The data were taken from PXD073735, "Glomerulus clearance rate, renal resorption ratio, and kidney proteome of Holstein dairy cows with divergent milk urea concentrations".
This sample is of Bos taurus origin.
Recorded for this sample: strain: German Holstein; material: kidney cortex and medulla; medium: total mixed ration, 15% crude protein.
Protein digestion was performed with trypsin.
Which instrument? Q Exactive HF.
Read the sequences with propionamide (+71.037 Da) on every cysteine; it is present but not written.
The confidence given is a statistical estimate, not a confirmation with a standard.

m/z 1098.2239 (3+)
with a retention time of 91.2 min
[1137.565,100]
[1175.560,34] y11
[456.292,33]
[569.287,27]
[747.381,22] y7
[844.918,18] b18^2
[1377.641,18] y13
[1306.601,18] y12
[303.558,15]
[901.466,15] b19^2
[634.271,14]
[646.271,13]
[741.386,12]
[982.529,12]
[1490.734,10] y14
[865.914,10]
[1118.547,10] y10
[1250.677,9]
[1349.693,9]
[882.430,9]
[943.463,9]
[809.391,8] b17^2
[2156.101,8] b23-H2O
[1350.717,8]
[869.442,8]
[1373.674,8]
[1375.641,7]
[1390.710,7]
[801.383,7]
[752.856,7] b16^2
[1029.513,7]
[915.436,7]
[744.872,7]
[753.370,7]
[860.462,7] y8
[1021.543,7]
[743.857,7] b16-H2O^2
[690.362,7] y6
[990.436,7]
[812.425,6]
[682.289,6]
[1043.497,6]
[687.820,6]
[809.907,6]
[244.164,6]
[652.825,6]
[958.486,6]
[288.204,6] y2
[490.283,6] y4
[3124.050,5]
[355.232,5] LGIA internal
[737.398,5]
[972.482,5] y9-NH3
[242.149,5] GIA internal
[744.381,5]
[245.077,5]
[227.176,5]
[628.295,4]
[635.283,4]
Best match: EAPADMGAHQGVAVLGIALIAMGEEIGAEMALR selected as M+1
Probability correct: 90%
Close rivals: n/a
Modified residues: none; Molecular formula: C141H235N39O45S3; Calculated monoisotopic mass: 3290.6461 Da; Backbone bonds with an ion: 13 of 32; Protein match: 26S proteasome non-ATPase regulatory subunit 2 (PSMD2, P56701); Residues: 641-673; Stretches of unproven order: E1-G16, A28-E29, M30-A31, L32-R33